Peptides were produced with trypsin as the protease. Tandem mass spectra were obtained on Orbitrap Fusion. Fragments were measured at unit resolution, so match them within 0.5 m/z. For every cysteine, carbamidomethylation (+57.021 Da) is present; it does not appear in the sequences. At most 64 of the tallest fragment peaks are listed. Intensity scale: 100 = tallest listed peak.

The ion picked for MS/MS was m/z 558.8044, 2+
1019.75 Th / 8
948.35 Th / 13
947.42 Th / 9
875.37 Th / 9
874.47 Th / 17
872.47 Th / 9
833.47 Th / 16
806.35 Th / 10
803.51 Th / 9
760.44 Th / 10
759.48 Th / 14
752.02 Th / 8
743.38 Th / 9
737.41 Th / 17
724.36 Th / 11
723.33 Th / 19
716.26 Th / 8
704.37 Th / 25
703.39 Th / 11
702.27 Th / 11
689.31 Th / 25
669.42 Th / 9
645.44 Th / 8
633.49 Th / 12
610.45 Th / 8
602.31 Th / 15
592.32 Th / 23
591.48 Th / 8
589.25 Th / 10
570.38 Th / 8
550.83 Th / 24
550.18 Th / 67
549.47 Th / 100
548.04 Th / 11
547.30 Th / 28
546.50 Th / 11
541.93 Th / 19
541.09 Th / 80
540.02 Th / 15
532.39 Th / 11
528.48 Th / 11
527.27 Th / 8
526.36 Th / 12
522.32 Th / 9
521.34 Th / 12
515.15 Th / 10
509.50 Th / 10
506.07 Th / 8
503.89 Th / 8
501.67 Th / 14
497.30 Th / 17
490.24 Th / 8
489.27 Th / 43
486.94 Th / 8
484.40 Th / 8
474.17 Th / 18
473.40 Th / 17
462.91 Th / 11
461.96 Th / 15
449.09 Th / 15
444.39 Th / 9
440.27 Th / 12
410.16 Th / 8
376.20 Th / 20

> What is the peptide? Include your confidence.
{"ELANSIINSR": 0.99}

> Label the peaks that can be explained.
y3+ 376.20, b4-H2O+ 410.16, y4+ 489.27, y4+ iso1 490.24, b5+ 515.15, precursor-H2O++ 549.47, y5+ 602.31, y6+ 689.31, y7+ 803.51, y8+ 874.47, y8+ iso1 875.37

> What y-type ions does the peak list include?
y3, y4, y5, y6, y7 and y8.

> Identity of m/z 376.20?
It is y3+ at m/z 376.20: the last 3 residues (NSR), charge 1+.